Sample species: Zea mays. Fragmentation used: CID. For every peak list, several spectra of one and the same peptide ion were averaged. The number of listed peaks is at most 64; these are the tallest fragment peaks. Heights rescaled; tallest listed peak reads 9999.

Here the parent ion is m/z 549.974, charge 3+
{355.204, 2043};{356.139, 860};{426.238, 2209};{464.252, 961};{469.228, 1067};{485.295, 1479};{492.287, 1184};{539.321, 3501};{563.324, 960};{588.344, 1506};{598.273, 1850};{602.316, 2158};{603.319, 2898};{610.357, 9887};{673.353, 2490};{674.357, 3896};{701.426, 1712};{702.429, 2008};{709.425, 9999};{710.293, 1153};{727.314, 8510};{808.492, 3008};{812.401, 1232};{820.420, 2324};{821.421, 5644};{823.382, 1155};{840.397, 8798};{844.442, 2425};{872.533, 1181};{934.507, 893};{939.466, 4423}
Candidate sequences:
1. KENPEELVVALAHAK 0.99
Bonds covered: 10 of 14
Order taken from the database: K1-E2, N3-P4, H13-K15
Peak annotations:
355.204 → y3
426.238 → y4
539.321 → y5
610.357 → y6
709.425 → y7
808.492 → y8
464.252 → y13^3
469.228 → b4
598.273 → b5
727.314 → b6
840.397 → b7
939.466 → b8
710.293 → b6-NH3
603.319 → b11-NH3^2
812.401 → a7
356.139 → internal PEE